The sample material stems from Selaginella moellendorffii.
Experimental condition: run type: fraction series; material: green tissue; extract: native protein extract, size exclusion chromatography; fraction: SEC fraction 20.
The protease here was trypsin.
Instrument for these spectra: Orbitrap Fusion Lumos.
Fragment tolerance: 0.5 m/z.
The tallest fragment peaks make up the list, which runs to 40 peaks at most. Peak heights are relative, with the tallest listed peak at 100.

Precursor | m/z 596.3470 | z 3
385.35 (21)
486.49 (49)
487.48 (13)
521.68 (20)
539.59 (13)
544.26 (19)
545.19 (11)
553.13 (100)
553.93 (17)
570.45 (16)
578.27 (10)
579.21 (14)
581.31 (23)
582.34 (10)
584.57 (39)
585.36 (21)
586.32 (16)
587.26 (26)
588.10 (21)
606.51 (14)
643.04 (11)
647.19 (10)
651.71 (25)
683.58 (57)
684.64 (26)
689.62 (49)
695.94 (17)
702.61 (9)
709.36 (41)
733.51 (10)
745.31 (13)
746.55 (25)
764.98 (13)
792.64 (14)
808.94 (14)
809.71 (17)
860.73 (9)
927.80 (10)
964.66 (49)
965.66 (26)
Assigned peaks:
385.35,y3
486.49,y4
487.48,y4 isotope
521.68,b9++
553.13,y9++
584.57,b5
651.71,b11++
683.58,b6
684.64,b6 isotope
709.36,y12++
746.55,y6
860.73,y7
927.80,b8
Best candidate: LKQDVVPFNFLTPLR
Certainty: very strong, 99%
Modified residues: none | Elemental formula: C85H135N21O21 | Calculated mass: 1786.0141 Da | Mass error: +2.8 ppm | Matched intensity: 48% | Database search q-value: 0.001 | Stretches of unproven order: L1-Q3, D4-V5, P7-F8, F10-L11, P13-R15